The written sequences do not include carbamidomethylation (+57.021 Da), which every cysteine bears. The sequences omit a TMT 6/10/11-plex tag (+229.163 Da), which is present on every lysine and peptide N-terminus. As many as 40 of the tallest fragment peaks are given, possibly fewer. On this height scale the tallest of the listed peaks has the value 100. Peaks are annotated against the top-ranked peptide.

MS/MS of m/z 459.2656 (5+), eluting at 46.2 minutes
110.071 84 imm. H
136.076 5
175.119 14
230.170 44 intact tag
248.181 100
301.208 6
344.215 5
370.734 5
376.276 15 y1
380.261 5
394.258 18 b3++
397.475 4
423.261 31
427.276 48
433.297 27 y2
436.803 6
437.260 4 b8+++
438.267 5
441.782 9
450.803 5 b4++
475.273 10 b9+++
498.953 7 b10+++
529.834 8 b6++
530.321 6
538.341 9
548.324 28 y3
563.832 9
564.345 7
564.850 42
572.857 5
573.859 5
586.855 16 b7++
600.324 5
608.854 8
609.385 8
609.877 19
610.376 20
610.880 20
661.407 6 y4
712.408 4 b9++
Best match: KAEITGNHNAHLN(deam)GK
Reliability: confident, 98%
Modifications: deamidation on N13; Formula: C91[13C]12H169N26[15N]3O29; Bonds covered: 11 of 14; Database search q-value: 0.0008; From protein: Apolipoprotein B (APOB, A0A8I3S4D1); Taxon: Canis lupus

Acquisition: The analysed material came from Canis lupus. Enzyme used for proteolysis: trypsin. Mass spectrometer used: Q Exactive.